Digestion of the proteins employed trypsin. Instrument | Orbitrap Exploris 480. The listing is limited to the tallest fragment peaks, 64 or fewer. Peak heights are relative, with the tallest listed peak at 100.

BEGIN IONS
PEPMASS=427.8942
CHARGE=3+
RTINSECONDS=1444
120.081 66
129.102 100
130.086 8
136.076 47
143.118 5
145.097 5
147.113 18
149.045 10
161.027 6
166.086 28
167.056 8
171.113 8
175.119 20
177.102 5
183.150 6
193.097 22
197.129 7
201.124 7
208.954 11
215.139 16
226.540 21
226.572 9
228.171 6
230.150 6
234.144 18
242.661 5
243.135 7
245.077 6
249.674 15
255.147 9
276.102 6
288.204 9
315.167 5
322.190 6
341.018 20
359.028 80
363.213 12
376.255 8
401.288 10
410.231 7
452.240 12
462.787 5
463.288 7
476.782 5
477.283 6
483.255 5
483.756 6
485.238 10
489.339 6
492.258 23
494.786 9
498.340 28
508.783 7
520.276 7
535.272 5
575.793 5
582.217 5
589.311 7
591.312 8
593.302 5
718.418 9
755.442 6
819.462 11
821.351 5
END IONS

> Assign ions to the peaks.
y1 +K	147.113
y3 +TK	376.255
y4 +I	489.339
y6 +ND	718.418
y7 +T	819.462
y7++	410.231
y9++ +GY	520.276
b2 +IE	243.135
y1-H2O	129.102
y1-NH3	130.086
y8-NH3++	483.255
y10-H2O++	575.793
a2	215.139
immonium Y	136.076
y8-NH3++ M+1	483.756

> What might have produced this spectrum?
IEGYTNDITKK
Confidence in the match: confident

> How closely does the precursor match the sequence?
Compared with the calculated m/z (427.8944), the error amounts to -0.4 ppm.